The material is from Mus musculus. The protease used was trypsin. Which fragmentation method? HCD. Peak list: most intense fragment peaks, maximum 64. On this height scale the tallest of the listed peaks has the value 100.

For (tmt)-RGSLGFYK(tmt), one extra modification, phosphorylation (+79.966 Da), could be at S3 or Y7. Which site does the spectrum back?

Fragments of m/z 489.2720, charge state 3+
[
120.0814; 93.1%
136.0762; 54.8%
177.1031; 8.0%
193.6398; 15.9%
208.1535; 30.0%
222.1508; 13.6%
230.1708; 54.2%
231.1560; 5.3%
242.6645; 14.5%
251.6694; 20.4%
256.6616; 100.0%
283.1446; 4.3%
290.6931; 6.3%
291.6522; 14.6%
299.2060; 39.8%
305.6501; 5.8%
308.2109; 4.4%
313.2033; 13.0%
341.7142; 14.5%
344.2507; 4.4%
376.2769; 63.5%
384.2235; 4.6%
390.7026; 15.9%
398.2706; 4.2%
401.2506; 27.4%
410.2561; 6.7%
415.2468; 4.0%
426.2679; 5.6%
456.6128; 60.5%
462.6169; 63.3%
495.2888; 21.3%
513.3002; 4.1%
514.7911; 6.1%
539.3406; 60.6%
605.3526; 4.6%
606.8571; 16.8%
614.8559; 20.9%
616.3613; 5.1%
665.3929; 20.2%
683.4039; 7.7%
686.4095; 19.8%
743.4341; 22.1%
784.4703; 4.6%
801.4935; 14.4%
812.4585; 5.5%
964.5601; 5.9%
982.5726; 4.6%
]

site: S3 | peptide: (tmt)-RGS(ph)LGFYK(tmt). S3 fits y2 at 539.3406, y3 at 686.4095 and y4 at 743.4341; the alternative, Y7, fails to.

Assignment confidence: very high, 99%
Identified fragments:
| m/z | ion |
|---|---|
| 256.6616 | b3-98^2 |
| 120.0814 | imm(F) |
| 376.2769 | y1 |
| 539.3406 | y2 |
| 456.6128 | p-98^3 |
| 136.0762 | imm(Y) |
| 230.1708 | tag ion |
| 743.4341 | y4 |
| 686.4095 | y3 |
| 193.6398 | b1^2 |
| 390.7026 | b5^2 |
| 341.7142 | b5-98^2 |
| 222.1508 | b2^2 |
| 313.2033 | b4-98^2 |
| 305.6501 | b3^2 |
| 426.2679 | b2-17 |
| 415.2468 | b6-98^2 |